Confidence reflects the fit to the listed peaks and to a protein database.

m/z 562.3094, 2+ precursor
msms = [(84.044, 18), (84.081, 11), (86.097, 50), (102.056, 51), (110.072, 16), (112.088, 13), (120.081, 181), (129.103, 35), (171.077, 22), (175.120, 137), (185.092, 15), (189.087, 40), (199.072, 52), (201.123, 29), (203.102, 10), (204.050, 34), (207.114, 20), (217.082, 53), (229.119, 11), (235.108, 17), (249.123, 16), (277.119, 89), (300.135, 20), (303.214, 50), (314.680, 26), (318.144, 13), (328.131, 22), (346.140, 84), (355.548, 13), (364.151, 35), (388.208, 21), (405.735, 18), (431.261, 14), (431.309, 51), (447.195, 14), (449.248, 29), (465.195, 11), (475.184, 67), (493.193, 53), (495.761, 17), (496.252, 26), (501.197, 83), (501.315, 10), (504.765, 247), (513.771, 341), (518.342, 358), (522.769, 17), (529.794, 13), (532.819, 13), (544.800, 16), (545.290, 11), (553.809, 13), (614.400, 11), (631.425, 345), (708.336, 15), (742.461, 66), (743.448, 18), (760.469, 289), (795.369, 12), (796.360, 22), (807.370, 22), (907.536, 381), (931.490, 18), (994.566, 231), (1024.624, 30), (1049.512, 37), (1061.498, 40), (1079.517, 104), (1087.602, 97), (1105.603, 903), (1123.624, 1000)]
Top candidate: ESFEISKKR
How sure: very strong, 99%
Modified residues: none | Molecular formula: C49H82N14O16 | Precursor error: +0.8 ppm | Intensity explained: 46% | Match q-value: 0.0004 | Neutral mass: 1122.604 Da
Assignments: 907.536 (y7), 518.342 (y4), 631.425 (y5), 760.469 (y6), 994.566 (y8), 120.081 (immonium F), 175.120 (y1), 277.119 (FE internal), 346.140 (b3-18), 475.184 (b4-18), 742.461 (y6-18), 493.193 (b4), 217.082 (b2), 199.072 (b2-18), 102.056 (a1), 431.309 (y3), 303.214 (y2), 86.097 (immonium L/I), 189.087 (a2), 364.151 (b3), 201.123 (IS internal), 207.114 (SF-28 internal), 84.044 (immonium E-18), 743.448 (y6-17), 931.490 (b8-18), 235.108 (SF internal), 249.123 (FE-28 internal), 112.088 (immonium R-17), 465.195 (a4), 84.081 (immonium K-17), 614.400 (y5-17), 501.315 (y4-17)

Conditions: Species of origin: Homo sapiens. The sample: extract: MHC class I immunoprecipitated peptides. No protease digestion was performed before the peptides were measured. Data acquired on orbitrap.